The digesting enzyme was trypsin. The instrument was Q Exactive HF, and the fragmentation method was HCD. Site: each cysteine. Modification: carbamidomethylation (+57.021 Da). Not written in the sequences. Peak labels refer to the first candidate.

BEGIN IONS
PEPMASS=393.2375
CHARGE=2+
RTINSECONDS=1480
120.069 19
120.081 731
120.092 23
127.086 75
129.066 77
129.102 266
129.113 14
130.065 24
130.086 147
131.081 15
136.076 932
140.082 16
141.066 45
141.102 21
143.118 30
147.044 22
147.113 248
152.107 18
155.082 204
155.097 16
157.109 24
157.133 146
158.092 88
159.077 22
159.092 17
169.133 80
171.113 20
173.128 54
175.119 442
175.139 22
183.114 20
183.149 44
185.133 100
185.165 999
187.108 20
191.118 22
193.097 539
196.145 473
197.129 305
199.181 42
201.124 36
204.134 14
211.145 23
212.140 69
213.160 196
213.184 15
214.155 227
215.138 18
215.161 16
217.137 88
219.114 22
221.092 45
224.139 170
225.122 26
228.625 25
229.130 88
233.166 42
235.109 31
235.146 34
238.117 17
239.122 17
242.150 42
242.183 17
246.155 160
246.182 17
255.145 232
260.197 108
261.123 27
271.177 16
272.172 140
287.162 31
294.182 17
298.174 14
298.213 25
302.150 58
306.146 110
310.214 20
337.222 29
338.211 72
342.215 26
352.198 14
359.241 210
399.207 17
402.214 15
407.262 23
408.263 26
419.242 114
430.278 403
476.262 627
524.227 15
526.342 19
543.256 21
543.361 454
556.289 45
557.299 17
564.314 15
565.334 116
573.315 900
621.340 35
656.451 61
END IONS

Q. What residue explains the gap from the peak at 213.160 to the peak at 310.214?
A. The difference is 97.054, which corresponds to proline (P), residue mass 97.053.

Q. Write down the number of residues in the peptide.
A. The peptide has 7 residues.

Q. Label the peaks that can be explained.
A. 120.081 Imm-F; 129.113 Imm-R; 157.109 y1-18; 158.092 y1-17; 175.119 y1; 185.165 a2; 213.160 b2; 255.145 y2-17; 272.172 y2; 287.162 y5^2; 302.150 internal-PGF; 310.214 b3; 402.214 y3-17; 419.242 y3; 476.262 y4; 556.289 y5-17; 573.315 y5

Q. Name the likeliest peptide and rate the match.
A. IVPGFPR (95%)

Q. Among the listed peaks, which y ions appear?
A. y1, y2, y3, y4 and y5.

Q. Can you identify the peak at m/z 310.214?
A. Assignment for m/z 310.214: b3, i.e. the first 3 residues (IVP), charge 1+.

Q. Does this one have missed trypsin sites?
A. Count: 0.

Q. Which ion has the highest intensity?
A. Identity of m/z 185.165: a2 - the first 2 residues (IV), charge 1+, minus CO.